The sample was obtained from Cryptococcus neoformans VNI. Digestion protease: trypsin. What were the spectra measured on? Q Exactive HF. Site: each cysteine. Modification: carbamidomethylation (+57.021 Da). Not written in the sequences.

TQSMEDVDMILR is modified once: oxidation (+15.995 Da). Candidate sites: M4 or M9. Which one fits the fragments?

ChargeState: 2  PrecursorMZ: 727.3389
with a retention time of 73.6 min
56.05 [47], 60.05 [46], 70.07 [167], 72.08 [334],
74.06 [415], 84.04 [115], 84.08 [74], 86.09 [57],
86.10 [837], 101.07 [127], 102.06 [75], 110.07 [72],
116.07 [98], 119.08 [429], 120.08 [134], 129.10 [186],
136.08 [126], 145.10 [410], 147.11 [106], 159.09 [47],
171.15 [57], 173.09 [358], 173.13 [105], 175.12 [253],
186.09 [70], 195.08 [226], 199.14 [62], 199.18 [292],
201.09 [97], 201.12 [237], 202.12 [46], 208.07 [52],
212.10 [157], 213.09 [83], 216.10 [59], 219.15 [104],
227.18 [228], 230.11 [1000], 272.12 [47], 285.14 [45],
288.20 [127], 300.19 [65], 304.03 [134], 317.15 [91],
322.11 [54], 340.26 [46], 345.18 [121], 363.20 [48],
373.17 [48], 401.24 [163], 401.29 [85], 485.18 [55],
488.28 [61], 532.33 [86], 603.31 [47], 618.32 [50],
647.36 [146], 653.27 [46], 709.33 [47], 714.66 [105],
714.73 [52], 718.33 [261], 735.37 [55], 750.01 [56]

The position is M4, as in TQSM[+15.9949]EDVDMILR. Checked against y_4 at 532.33 and y_5 at 647.36: M4 fits, no fit for M9.

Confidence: 99%
Fragment ions: 60.05: immonium S | 72.08: immonium V | 74.06: a_1 | 84.04: immonium E-H2O | 86.10: immonium L/I | 101.07: immonium Q | 102.06: immonium E | 175.12: y_1 | 199.18: int. IL-CO | 202.12: a_2 | 212.10: b_2-H2O | 213.09: b_2-NH3 | 216.10: int. QS | 227.18: int. IL | 230.11: b_2 | 288.20: y_2 | 317.15: b_3 | 401.29: y_3 | 532.33: y_4 | 647.36: y_5 | 718.33: prec-H2O++